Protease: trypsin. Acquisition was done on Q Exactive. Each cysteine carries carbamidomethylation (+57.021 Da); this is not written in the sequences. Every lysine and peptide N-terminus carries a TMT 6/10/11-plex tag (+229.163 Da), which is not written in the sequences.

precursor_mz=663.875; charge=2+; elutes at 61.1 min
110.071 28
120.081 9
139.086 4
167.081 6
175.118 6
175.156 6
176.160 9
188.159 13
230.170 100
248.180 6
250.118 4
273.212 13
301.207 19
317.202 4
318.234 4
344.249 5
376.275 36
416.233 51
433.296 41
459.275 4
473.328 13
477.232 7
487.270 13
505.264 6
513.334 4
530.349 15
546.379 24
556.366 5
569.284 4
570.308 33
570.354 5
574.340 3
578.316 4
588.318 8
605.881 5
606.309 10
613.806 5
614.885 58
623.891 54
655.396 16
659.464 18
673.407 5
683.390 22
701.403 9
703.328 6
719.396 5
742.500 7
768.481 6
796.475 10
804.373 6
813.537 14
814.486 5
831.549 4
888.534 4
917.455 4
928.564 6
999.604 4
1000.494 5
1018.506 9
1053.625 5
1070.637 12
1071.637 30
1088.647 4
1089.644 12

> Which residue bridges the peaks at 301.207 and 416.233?
Observed difference: 115.026. Matching residue: aspartate (D). Residue mass: 115.027.

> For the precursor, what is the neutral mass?
Multiplying (m/z − 1.00728) by 2 gives a neutral mass of 1325.735 Da.

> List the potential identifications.
ADAT(+79.97)LIGK
Confidence: near certain

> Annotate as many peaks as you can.
230.170 = cleaved tag; 273.212 = a1; 301.207 = b1; 376.275 = y1; 416.233 = b2; 433.296 = y2; 459.275 = a3; 487.270 = b3; 505.264 = y7-NH3^2; 546.379 = y3; 570.308 = b4-H3PO4; 614.885 = parent-H3PO4^2; 659.464 = y4; 683.390 = b5-H3PO4; 742.500 = y5-H3PO4; 796.475 = b6-H3PO4; 813.537 = y6-H3PO4; 928.564 = y7-H3PO4

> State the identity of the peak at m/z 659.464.
You are looking at y4 at m/z 659.464, which corresponds to the last 4 residues (LIGK), charge 1+.

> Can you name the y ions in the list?
y1, y2, y3 and y4.

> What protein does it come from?
Protein TANC1 (TANC1, Q9C0D5), residues 684 to 691.

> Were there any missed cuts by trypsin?
No, none.